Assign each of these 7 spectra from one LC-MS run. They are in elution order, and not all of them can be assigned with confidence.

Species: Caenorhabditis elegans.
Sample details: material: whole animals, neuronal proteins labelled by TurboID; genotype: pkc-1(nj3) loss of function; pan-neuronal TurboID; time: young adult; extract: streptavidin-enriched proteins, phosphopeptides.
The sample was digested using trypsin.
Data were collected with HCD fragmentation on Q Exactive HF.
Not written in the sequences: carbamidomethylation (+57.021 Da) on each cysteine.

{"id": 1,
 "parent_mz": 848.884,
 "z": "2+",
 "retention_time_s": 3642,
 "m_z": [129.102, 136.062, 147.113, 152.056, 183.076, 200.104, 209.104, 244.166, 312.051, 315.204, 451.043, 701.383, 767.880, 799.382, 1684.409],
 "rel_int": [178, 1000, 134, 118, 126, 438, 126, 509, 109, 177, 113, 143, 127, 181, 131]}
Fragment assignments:
ion	m/z
y1	147.113
y2	244.166
y3	315.204
y7	701.383
b2	200.104
y1-H2O	129.102
b2-NH3	183.076
Call: AQNSLNNSS(+79.97)PTSTAPK
Conf.: medium, 65%
Also possible: AQNSLNNS(+79.97)SPTSTAPK, very low, 15%; AQNS(+79.97)LNNSSPTSTAPK, very low, 5%
The doubt is over which residue is modified.

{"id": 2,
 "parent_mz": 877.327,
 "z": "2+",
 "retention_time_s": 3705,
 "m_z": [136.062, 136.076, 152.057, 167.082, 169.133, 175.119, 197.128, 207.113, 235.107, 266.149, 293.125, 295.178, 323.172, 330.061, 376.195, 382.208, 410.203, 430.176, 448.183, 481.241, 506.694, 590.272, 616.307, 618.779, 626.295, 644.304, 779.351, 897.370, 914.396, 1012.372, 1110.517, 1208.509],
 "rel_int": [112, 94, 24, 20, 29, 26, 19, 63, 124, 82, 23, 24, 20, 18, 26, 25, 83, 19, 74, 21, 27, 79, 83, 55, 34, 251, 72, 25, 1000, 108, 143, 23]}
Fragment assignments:
ion	m/z
y1	175.119
y3	376.195
y8	1012.372
y8²⁺	506.694
y10	1208.509
b2	235.107
y8-H3PO4	914.396
y10-H3PO4	1110.517
b5-H3PO4	448.183
b7-H3PO4	644.304
a2	207.113
int PV-CO	169.133
int PV	197.128
Imm-Y	136.076
Call: YASGS(+79.97)PVPS(+79.97)EENSNR
Conf.: low, 60%
Also possible: YAS(+79.97)GSPVPS(+79.97)EENSNR, very low, 20%; YASGS(+79.97)PVPSEENS(+79.97)NR, very low, 5%
The doubt is over which residue is modified.

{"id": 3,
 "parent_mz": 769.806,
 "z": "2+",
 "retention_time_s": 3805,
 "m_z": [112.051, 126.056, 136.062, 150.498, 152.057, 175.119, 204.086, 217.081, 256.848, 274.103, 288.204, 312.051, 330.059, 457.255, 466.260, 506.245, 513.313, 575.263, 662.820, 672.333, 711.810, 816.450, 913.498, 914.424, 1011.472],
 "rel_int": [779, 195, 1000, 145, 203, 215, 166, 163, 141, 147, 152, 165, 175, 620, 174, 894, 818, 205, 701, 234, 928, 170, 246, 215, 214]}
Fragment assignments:
ion	m/z
y1	175.119
y2	288.204
y4	513.313
y7	914.424
y8	1011.472
y8²⁺	506.245
b2	217.081
b3	274.103
y7-H3PO4	816.450
y8-H3PO4	913.498
y8-H3PO4²⁺	457.255
Call: TDGSS(+79.97)PPHS(+79.97)PQLR
Conf.: medium, 75%
Also possible: TDGS(+79.97)SPPHS(+79.97)PQLR, very low, 25%
The doubt is over which residue is modified.

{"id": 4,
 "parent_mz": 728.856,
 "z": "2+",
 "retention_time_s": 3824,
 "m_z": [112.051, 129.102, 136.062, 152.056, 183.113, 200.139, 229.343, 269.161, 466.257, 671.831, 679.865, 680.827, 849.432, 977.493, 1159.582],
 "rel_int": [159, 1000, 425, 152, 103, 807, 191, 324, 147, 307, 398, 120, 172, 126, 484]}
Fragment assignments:
ion	m/z
y9	849.432
y10	977.493
b2	200.139
y1-H2O	129.102
y12-H3PO4	1159.582
b2-NH3	183.113
b3-H3PO4	269.161
p-H3PO4²⁺	679.865
Call: AKS(+79.97)IQGTVTSGAEK
Conf.: fairly high, 90%

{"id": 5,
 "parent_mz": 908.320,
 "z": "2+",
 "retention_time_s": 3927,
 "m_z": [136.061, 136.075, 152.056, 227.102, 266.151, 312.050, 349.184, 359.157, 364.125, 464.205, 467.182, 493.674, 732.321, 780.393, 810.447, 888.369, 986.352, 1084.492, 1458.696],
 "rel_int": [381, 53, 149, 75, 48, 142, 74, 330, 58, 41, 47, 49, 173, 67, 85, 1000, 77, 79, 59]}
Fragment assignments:
ion	m/z
y3	349.184
y4	464.205
y8	986.352
y8²⁺	493.674
b4	467.182
y8-H3PO4	888.369
y10-H3PO4	1084.492
b7-H3PO4	732.321
int S(+79.97)PV	364.125
Imm-Y	136.075
Call: YSSES(+79.97)PVPS(+79.97)EEDSSR
Conf.: medium, 80%
Also possible: YS(+79.97)SESPVPS(+79.97)EEDSSR, very low, 5%
The doubt is over which residue is modified.

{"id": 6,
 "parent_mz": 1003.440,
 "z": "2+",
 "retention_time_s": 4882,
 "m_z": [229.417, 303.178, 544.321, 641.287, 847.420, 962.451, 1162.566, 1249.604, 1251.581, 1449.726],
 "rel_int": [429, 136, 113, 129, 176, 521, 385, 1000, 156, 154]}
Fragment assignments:
ion	m/z
y2	303.178
y4	544.321
y7	847.420
y8	962.451
y10	1162.566
y11	1249.604
y13	1449.726
Call: TNS(+79.97)SSSISSIDTSDQIQR
Conf.: very low, 30%
Also possible: T(+79.97)NSSSSISSIDTSDQIQR, very low, 20%; TNSS(+79.97)SSISSIDTSDQIQR, very low, 20%; TNSSS(+79.97)SISSIDTSDQIQR, very low, 20%
The doubt is over which residue is modified.

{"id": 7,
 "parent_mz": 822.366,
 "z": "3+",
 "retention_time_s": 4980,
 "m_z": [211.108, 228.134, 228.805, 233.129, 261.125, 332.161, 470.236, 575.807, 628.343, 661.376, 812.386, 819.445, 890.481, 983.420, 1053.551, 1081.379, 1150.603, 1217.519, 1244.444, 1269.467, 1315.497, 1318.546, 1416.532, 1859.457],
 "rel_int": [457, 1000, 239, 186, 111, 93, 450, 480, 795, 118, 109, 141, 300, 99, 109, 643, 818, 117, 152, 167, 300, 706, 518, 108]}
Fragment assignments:
ion	m/z
y6	661.376
y8	819.445
y9	890.481
y10	1053.551
y11	1150.603
y11²⁺	575.807
b9	1081.379
b10	1244.444
b4-H3PO4	470.236
int PY-CO	233.129
int PY	261.125
int YAP	332.161
Call: RTET(+79.97)PDDGEYAPYAGTGPGFRK
Conf.: medium, 80%
Also possible: RT(+79.97)ETPDDGEYAPYAGTGPGFRK, very low, 10%
The doubt is over which residue is modified.